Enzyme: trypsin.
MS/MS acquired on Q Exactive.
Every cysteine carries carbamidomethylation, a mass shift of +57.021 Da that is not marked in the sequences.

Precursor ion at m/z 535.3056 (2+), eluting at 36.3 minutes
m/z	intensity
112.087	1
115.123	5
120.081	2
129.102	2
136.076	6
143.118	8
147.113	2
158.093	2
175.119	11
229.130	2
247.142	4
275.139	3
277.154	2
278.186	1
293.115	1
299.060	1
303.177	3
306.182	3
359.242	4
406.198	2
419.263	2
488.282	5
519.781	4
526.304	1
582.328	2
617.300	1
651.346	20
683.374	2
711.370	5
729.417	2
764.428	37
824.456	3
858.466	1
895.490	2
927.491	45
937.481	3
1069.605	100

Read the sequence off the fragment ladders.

The precursor m/z of 535.3056 at charge 2+ translates to a neutral mass of 1068.597 Da.

Here is the y series, read from the C-terminus and starting from water plus a proton (19.018):
y1 175.119: +156.101 = R
y3 359.242: +184.123 = tentatively A + L/I, order unknown
y4 488.282: +129.040 = E
y5 651.346: +163.064 = Y
y6 764.428: +113.082 = L/I
y7 927.491: +163.063 = Y
The last y ion falls 142.11 short of MH+, which corresponds to K(+14.02)

Series: b; read from: N-terminus; start: a proton (1.007):
b ion 306.182: +305.175 = residues left unassigned
b ion 419.263: +113.081 = L/I
b ion 582.328: +163.065 = Y
b ion 711.370: +129.042 = E
b ion 824.456: +113.086 = L/I
b ion 895.490: +71.034 = A
Subtracting water and the last b ion from MH+: 156.10 = R

matched_peptide = K(me)YLYEIAR; calculated_mass = 1068.597 Da. Caveat: nothing in these steps tells L from I.

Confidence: probable, 90%
Peak annotations:
112.09  immonium R-17
115.12  a1
136.08  immonium Y
158.09  y1-17
175.12  y1
229.13  y2-17
277.15  YL internal
278.19  a2
293.12  YE internal
306.18  b2
359.24  y3
406.20  LYE internal
419.26  b3
488.28  y4
526.30  precursor-18(2+)
582.33  b4
651.35  y5
683.37  a5
711.37  b5
764.43  y6
824.46  b6
895.49  b7
927.49  y7
1069.61  precursor